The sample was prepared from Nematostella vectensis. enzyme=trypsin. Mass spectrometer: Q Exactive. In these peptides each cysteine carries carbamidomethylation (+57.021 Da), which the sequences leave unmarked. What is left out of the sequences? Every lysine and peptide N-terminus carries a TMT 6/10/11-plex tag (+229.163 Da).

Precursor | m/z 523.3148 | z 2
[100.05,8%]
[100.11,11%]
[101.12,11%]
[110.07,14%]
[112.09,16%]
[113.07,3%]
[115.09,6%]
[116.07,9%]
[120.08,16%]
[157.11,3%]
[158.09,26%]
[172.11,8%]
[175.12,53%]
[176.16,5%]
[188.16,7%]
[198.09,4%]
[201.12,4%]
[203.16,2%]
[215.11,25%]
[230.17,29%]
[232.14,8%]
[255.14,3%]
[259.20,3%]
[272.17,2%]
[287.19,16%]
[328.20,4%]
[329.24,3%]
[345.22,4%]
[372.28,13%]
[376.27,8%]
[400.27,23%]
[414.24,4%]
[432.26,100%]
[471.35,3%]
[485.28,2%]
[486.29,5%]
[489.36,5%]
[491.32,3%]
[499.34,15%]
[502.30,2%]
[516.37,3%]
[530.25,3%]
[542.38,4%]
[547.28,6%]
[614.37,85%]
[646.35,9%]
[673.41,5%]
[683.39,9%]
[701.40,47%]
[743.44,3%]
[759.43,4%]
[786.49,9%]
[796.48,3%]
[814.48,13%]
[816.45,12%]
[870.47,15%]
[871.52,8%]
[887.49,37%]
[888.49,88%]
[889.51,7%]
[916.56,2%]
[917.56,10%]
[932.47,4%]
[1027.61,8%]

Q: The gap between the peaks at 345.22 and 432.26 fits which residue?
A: The step is 87.04; serine (S) has residue mass 87.03 and matches it.

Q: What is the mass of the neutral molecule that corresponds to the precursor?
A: M = (m/z − 1.00728) × 2 = 1044.615 Da.

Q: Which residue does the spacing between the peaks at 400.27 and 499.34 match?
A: The interval measures 99.07 and matches valine (V), residue mass 99.07.

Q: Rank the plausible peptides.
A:
1. GIVDSLGR | confident

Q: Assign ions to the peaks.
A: y1 175.12 | y2 232.14 | y3 345.22 | y4 432.26 | y5 547.28 | y6 646.35 | y7 759.43 | b1 287.19 | b2 400.27 | b3 499.34 | b4 614.37 | b5 701.40 | b6 814.48 | y1-H2O 157.11 | y1-NH3 158.09 | y2-NH3 215.11 | y3-NH3 328.20 | y4-H2O 414.24 | y5-NH3 530.25 | b5-H2O 683.39 | b6-H2O 796.48 | a1 259.20 | a2 372.28 | a3 471.35 | a5 673.41 | a6 786.49 | int(SL) 201.12 | immonium R-NH3 112.09 | cleaved tag 230.17

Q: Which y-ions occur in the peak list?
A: y1, y2, y3, y4, y5, y6 and y7.

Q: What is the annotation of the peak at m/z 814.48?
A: m/z 814.48 represents b6, namely the first 6 residues (GIVDSL), charge 1+.

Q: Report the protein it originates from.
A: VWFA domain-containing protein (NEMVEDRAFT_v1g207953, A7S7E3), residues 8180 to 8187.

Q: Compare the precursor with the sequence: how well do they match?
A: Referenced to the computed m/z of 523.3138, the error is +1.9 ppm.